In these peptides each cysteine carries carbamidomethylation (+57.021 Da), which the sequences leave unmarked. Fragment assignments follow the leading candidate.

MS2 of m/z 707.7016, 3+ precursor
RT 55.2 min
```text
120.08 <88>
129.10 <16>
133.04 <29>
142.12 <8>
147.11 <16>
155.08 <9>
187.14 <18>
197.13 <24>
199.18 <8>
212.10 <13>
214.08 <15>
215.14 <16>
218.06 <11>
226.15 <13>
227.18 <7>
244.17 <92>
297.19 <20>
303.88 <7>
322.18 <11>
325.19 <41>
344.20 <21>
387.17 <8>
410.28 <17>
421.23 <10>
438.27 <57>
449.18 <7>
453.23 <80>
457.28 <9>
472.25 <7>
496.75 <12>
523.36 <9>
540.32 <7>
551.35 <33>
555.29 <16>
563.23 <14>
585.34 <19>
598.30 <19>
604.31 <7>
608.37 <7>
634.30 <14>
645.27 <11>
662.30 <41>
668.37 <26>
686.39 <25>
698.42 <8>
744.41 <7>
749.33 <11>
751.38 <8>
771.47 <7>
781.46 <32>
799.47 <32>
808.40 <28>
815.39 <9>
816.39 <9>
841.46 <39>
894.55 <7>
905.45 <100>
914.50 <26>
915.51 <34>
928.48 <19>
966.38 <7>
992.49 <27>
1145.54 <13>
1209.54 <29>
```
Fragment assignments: imm F at 120.08; y1-H2O at 129.10; imm C(cam) at 133.04; y1 at 147.11; internal-PG at 155.08; a2 at 187.14; b2-H2O at 197.13; internal-LL-CO at 199.18; internal-PGG at 212.10; b2 at 215.14; internal-GC at 218.06; y2-H2O at 226.15; internal-LL at 227.18; y2 at 244.17; internal-PGGL at 325.19; b3-H2O at 344.20; y8-CH4SO^2 at 421.23; internal-PGGLL at 438.27; internal-PGFM[Oxidation] at 449.18; y8^2 at 453.23; y4 at 457.28; y9^2 at 496.75; y5-CH4SO at 540.32; internal-PGGLLI at 551.35; b6-H2O at 555.29; internal-PGFM[Oxidation]N at 563.23; y5 at 604.31; internal-PGFM[Oxidation]NV at 662.30; b7-H2O at 668.37; b7 at 686.39; y7-CH4SO at 744.41; y6 at 751.38; a8 at 771.47; b8-H2O at 781.46; b8 at 799.47; y7 at 808.40; y8-CH4SO at 841.46; b9-H2O at 894.55; y8 at 905.45; y9-CH4SO at 928.48; y9 at 992.49; y11-CH4SO at 1145.54; y11 at 1209.54
Peptide call: LTFPGGLLIGCSPGFM[Oxidation]NVPK
Assignment confidence: 0.99
Theoretical neutral mass: 2120.0799 Da | Mass error: +1.5 ppm | Bond coverage: 12 of 19 | Protein: Electron transfer flavoprotein-ubiquinone oxidoreductase, mitochondrial (ETFDH, Q16134) | Species: Homo sapiens | Observed mass: 2120.083 Da

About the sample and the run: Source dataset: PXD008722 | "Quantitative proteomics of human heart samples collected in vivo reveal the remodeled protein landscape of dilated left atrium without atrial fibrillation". Source species: Homo sapiens. Recorded for this sample: material: right atrium biopsy; clinical group: mitral valve regurgitation; fraction: 7. The peptides come from proteins digested with trypsin. Recorded with HCD fragmentation (instrument: Q Exactive).